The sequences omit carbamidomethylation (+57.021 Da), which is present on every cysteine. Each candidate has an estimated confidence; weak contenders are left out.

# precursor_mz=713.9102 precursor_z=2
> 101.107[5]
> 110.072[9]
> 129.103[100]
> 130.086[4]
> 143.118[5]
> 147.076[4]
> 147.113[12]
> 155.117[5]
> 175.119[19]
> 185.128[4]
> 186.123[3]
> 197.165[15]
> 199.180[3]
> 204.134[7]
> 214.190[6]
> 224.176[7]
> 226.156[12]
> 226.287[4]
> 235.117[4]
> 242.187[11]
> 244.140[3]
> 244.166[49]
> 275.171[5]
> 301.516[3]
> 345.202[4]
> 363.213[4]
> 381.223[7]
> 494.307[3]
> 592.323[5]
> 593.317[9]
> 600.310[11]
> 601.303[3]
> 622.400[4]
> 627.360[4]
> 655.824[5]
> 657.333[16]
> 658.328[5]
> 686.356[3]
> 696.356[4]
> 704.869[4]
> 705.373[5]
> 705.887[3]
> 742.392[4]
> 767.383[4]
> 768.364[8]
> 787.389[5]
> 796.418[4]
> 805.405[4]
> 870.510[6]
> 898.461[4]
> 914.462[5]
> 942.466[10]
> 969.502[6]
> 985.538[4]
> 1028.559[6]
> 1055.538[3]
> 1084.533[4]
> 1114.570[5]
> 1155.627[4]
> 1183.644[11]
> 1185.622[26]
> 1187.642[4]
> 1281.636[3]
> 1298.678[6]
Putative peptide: KIAEDFTKLHPK [0.99]
Matched intensity: 60%
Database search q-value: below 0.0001
From protein: Extracellular solute-binding protein (OGH68_28780, A0ABY6IGM8)
Protein positions: 57-68
Species: Streptomyces peucetius
Peak labels:
> 101.107[5] = a(1)
> 110.072[9] = immonium H
> 129.103[100] = y(1)-H2O
> 130.086[4] = y(1)-NH3
> 143.118[5] = n/a
> 147.076[4] = n/a
> 147.113[12] = y(1)
> 155.117[5] = n/a
> 175.119[19] = n/a
> 185.128[4] = n/a
> 186.123[3] = n/a
> 197.165[15] = n/a
> 199.180[3] = n/a
> 204.134[7] = n/a
> 214.190[6] = a(2)
> 224.176[7] = b(2)-H2O
> 226.156[12] = y(2)-H2O
> 226.287[4] = n/a
> 235.117[4] = n/a
> 242.187[11] = b(2)
> 244.140[3] = n/a
> 244.166[49] = y(2)
> 275.171[5] = n/a
> 301.516[3] = n/a
> 345.202[4] = n/a
> 363.213[4] = y(3)-H2O
> 381.223[7] = y(3)
> 494.307[3] = y(4)
> 592.323[5] = b(10)++
> 593.317[9] = y(10)++
> 600.310[11] = n/a
> 601.303[3] = n/a
> 622.400[4] = y(5)
> 627.360[4] = n/a
> 655.824[5] = n/a
> 657.333[16] = n/a
> 658.328[5] = n/a
> 686.356[3] = b(6)-H2O
> 696.356[4] = n/a
> 704.869[4] = n/a
> 705.373[5] = n/a
> 705.887[3] = n/a
> 742.392[4] = n/a
> 767.383[4] = n/a
> 768.364[8] = n/a
> 787.389[5] = b(7)-H2O
> 796.418[4] = n/a
> 805.405[4] = b(7)
> 870.510[6] = y(7)
> 898.461[4] = n/a
> 914.462[5] = n/a
> 942.466[10] = n/a
> 969.502[6] = n/a
> 985.538[4] = y(8)
> 1028.559[6] = b(9)-H2O
> 1055.538[3] = n/a
> 1084.533[4] = n/a
> 1114.570[5] = y(9)
> 1155.627[4] = n/a
> 1183.644[11] = b(10)
> 1185.622[26] = y(10)
> 1187.642[4] = n/a
> 1281.636[3] = n/a
> 1298.678[6] = n/a
Likely also present: KLTDALQGPGGNAGK, charge 2, m/z 713.89; its peaks: 204.134 (y(2)), 275.171 (y(3)), 600.310 (y(7)), 657.333 (y(8)), 969.502 (y(11)), 1084.533 (y(12))

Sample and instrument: Sample organism: Streptomyces peucetius subsp. caesius. Digested with trypsin. The spectra come from Q Exactive HF, and fragmentation was by HCD.